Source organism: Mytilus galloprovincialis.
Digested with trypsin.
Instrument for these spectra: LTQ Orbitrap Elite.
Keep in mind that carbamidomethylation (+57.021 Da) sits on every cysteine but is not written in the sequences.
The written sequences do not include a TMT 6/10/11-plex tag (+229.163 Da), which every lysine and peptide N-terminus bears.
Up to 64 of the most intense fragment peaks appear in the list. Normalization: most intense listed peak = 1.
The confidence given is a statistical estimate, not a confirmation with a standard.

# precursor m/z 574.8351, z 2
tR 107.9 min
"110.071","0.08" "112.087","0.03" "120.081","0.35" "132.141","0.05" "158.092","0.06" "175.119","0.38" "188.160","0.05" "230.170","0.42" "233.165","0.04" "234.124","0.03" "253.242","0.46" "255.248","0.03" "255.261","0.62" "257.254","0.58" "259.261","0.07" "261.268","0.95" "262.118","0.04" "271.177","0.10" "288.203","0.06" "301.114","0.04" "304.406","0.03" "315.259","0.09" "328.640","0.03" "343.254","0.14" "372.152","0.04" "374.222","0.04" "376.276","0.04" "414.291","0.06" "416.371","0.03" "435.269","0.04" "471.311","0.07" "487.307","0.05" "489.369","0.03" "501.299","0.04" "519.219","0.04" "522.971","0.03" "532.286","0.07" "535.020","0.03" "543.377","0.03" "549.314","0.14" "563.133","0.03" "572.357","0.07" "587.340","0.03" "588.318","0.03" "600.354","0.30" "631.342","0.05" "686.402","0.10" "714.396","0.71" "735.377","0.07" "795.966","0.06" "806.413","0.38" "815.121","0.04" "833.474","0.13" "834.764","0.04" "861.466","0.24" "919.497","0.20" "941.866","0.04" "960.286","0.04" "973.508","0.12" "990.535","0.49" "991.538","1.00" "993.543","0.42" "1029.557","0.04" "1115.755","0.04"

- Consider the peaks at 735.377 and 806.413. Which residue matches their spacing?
  The difference is 71.036, which corresponds to alanine (A), residue mass 71.037.

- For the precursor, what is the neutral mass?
  In daltons, 1147.656, from (m/z − 1.00728) × 2.

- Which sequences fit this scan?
  LAGENFIR
Probability: 0.99

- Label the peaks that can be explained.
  [(112.09, "imm. R-17"), (120.08, "imm. F"), (158.09, "y1-17"), (175.12, "y1"), (230.17, "cleaved tag"), (271.18, "y2-17"), (288.20, "y2"), (301.11, "GEN internal"), (315.26, "a1"), (343.25, "b1"), (372.15, "AGEN internal"), (414.29, "b2"), (435.27, "y3"), (471.31, "b3"), (532.29, "y4-17"), (549.31, "y4"), (572.36, "a4"), (600.35, "b4"), (686.40, "a5"), (714.40, "b5"), (735.38, "y6"), (806.41, "y7"), (833.47, "a6"), (861.47, "b6")]

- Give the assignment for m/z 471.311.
  The signal at m/z 471.311 is annotated b3: the first 3 residues (LAG), charge 1+.